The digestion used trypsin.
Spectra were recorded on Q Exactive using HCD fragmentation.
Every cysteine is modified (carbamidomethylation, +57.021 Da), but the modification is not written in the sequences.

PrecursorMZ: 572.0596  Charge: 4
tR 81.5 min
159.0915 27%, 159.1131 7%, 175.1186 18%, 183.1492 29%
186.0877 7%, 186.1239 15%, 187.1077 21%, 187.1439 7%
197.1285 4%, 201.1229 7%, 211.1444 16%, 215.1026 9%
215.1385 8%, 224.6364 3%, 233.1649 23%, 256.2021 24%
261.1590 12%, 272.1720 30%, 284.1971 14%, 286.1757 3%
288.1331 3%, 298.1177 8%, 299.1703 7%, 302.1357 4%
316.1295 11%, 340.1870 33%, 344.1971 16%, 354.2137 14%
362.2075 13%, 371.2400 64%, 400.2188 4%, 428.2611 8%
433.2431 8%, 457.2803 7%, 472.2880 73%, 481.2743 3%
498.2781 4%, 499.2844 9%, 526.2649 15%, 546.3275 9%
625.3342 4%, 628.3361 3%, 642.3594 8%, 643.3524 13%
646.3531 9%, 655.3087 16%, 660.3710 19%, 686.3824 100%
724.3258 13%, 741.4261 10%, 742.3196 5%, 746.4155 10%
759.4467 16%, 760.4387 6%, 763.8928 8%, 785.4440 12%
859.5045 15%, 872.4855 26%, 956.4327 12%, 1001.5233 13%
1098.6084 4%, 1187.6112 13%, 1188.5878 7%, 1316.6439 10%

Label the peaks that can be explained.
- 175.1186: y1
- 371.2400: y3
- 186.1239: y3(2+)
- 472.2880: y4
- 686.3824: y6
- 785.4440: y7
- 872.4855: y8
- 1001.5233: y9
- 1187.6112: y10
- 1316.6439: y11
- 763.8928: y13(2+)
- 261.1590: b2
- 362.2075: b3
- 546.3275: b5
- 660.3710: b6
- 759.4467: b7
- 1098.6084: b10
- 354.2137: y3-NH3
- 344.1971: b3-H2O
- 457.2803: b4-H2O
- 642.3594: b6-H2O
- 643.3524: b6-NH3
- 741.4261: b7-H2O
- 233.1649: a2
- 159.1131: internal SV-CO
- 183.1492: internal PI-CO
- 186.0877: internal AN
- 187.1077: internal SV
- 187.1439: internal TI-CO
- 197.1285: internal VP
- 201.1229: internal VT
- 211.1444: internal PI
- 215.1026: internal VD
- 215.1385: internal TI
- 286.1757: internal TIA
- 288.1331: internal EW-CO
- 298.1177: internal EW-H2O
- 299.1703: internal IAN
- 302.1357: internal SVD
- 316.1295: internal EW
- 340.1870: internal PIE
- 400.2188: internal TIAN
- 433.2431: internal FTIA
- 526.2649: internal PIEW
- 655.3087: internal PIEWE
- 159.0915: imm(W)

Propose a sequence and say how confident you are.
IFTIANVPIEWESVDVTPVR
Match probability: 99%

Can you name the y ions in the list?
y1, y3, y4, y6, y7, y8, y9, y10, y11 and y13.

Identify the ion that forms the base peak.
m/z 686.3824 = y6; the last 6 residues (DVTPVR), charge 1+.

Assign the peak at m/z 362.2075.
The ion b3 gives the peak at m/z 362.2075; it corresponds to the first 3 residues (IFT), charge 1+.

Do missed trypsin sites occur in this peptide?
No missed cleavages.